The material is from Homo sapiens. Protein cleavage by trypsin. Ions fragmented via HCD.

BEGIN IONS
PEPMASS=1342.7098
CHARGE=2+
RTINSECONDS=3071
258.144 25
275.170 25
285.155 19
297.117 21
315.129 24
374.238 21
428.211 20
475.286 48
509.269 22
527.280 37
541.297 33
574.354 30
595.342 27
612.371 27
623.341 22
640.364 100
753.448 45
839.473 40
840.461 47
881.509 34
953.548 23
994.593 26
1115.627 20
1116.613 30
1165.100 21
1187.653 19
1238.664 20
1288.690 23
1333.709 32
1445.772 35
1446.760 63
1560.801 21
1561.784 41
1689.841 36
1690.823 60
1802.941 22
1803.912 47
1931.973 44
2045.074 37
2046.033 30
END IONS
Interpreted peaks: 275.170 -> y2, 374.238 -> y3, 475.286 -> y4, 574.354 -> y5, 840.461 -> y7, 953.548 -> y8, 1116.613 -> y9, 1187.653 -> y10, 1288.690 -> y11, 1446.760 -> y13, 1561.784 -> y14, 1690.823 -> y15, 1803.912 -> y16, 1931.973 -> y17, 2045.074 -> y18, 1165.100 -> y21++, 541.297 -> b5, 640.364 -> b6, 753.448 -> b7, 881.509 -> b8, 994.593 -> b9, 1238.664 -> b11, 258.144 -> y2-NH3, 623.341 -> b6-NH3, 612.371 -> a6, 1333.709 -> precursor-H2O++, 285.155 -> internal GQV, 297.117 -> internal EGQ-H2O, 315.129 -> internal EGQ, 428.211 -> internal LEGQ
Putative peptide: LLEGQVIQLEDGTTAYIHQ(deam)VTVQK
Probability correct: 99%
Mods: deamidation on Q19; Elemental formula: C119H194N30O40; Precursor mass error: -0.7 ppm; Explained intensity: 78%; Backbone bonds with an ion: 17 of 23; Source protein: Zinc finger protein 76 (ZNF76, P36508); Location: 28-51; Species: Homo sapiens; Order not shown by the fragments: L1-E3, G4-Q5, G12-T13, H18-Q19, Q23-K24